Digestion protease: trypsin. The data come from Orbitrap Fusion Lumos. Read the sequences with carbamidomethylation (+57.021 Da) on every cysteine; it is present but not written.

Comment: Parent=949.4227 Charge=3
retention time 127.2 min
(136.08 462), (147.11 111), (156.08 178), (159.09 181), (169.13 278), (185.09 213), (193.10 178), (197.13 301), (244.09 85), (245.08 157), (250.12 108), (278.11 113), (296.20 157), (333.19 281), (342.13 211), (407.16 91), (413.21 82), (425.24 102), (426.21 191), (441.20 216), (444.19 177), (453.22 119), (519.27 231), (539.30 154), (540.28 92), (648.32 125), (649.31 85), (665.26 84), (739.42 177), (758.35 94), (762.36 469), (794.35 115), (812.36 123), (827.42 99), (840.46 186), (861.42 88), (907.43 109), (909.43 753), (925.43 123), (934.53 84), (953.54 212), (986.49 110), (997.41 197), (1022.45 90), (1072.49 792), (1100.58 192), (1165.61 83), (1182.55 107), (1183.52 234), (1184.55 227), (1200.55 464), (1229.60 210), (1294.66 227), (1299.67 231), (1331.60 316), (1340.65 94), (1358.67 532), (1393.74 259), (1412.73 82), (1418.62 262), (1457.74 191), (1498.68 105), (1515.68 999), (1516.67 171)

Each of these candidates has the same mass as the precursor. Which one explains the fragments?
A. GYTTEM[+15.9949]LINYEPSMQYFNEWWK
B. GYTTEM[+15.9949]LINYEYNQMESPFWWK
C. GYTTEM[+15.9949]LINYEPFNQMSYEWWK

A. Counting the matched b and y ions gives 13 for A, 8 for B and 10 for C.

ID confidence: high, 99%
Annotated peaks: immonium Y at 136.08, y1 at 147.11, immonium W at 159.09, int PS at 185.09, a2 at 193.10, int NE at 244.09, int NY-28 at 250.12, int NY at 278.11, y2 at 333.19, int NYE at 407.16, int PSMQ at 444.19, y3 at 519.27, y4 at 648.32, y11(2+) at 758.35, y5 at 762.36, b7-18 at 794.35, b7 at 812.36, b8-18 at 907.43, y6 at 909.43, b9-17 at 1022.45, y7 at 1072.49, y8-18 at 1182.55, y8-17 at 1183.52, y8 at 1200.55, b11 at 1331.60, y10 at 1418.62, b13 at 1515.68